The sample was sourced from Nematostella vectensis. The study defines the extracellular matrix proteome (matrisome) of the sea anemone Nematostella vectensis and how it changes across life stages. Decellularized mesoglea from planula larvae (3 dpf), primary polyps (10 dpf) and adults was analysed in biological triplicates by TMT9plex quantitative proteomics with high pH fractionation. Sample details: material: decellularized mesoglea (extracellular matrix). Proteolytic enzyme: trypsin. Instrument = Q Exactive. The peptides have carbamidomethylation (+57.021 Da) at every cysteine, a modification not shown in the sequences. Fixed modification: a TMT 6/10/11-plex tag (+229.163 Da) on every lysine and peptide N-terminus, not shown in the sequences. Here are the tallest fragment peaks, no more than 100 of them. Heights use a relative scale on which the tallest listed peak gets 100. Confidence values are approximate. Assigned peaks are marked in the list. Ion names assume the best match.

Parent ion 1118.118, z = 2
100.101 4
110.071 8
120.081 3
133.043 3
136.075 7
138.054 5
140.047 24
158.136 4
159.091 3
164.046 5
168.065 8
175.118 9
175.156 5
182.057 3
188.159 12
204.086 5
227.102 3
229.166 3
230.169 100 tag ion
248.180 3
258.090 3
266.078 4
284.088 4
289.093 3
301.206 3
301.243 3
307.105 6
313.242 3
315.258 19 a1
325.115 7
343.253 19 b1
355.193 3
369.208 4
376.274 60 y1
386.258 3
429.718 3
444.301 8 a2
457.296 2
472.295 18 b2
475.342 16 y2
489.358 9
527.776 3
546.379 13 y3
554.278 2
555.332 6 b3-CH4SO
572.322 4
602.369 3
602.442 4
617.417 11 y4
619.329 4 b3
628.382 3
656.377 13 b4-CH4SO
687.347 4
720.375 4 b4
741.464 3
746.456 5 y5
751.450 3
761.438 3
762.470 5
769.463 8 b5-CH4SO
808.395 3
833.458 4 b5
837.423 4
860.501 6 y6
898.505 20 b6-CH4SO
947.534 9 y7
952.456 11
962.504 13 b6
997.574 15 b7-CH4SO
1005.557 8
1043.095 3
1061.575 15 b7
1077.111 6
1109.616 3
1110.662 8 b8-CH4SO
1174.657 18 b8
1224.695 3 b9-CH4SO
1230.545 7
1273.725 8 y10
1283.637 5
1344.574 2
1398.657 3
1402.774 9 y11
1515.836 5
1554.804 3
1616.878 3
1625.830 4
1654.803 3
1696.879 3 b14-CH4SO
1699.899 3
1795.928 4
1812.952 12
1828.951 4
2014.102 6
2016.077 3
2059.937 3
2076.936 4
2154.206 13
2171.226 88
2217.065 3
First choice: IEM[Oxidation]TIEVLNSNEAAVK
How sure: confident, 99%
Could also be: none close
Formula: C91[13C]8H169N21[15N]2O32S | Calculated monoisotopic mass: 2234.2234 Da | Bond coverage: 15 of 15 | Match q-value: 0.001 | Precursor neutral mass: 2234.221 Da